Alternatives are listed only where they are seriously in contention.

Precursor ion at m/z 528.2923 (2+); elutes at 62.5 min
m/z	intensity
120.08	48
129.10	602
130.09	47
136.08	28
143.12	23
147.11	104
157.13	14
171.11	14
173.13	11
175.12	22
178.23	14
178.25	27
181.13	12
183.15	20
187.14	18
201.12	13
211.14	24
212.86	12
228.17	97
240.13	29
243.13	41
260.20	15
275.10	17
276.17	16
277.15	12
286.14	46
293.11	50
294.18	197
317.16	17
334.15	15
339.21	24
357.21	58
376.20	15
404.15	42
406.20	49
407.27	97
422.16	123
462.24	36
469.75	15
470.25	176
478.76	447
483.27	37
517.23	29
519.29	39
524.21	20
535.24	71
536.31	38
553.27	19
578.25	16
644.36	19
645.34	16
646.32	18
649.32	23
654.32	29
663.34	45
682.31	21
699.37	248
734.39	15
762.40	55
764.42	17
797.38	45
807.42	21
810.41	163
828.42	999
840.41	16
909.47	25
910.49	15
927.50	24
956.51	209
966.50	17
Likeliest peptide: VKEYELFK - 0.99
Formula: C51H78N10O14
Monoisotopic mass: 1054.5699 Da
Source protein: Large ribosomal subunit protein uL5A (rpl-11.1, Q94300)
Organism: Caenorhabditis elegans
Explained peaks: 120.08 imm. F | 129.10 y1-H2O+ | 130.09 y1-NH3+ | 136.08 imm. Y | 147.11 y1+ | 211.14 b2-NH3+ | 228.17 b2+ | 243.13 int. EL | 275.10 int. EY-H2O | 276.17 y2-H2O+ | 277.15 y2-NH3+ | 293.11 int. EY | 294.18 y2+ | 339.21 b3-H2O+ | 357.21 b3+ | 404.15 int. EYE-H2O | 406.20 y6-NH3++ | 407.27 y3+ | 422.16 int. EYE | 470.25 y7-NH3++ | 478.76 y7++ | 519.29 precursor-H2O++ | 535.24 int. EYEL | 536.31 y4+ | 553.27 int. YELF | 649.32 b5+ | 699.37 y5+ | 762.40 b6+ | 810.41 y6-H2O+ | 828.42 y6+ | 909.47 b7+ | 956.51 y7+

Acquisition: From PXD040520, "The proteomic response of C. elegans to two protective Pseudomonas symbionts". The sample material stems from Caenorhabditis elegans. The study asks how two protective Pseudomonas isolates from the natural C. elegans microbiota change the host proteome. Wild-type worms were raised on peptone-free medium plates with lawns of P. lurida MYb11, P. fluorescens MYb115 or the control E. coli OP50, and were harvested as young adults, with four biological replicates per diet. The sample: material: whole body; genotype: wild type; treatment: Escherichia coli OP50 (control); time: 12 h post L4 (young adult); medium: peptone-free medium plates. Digestion enzyme: trypsin. For these measurements the instrument was Orbitrap Fusion Lumos and fragmentation was done by HCD.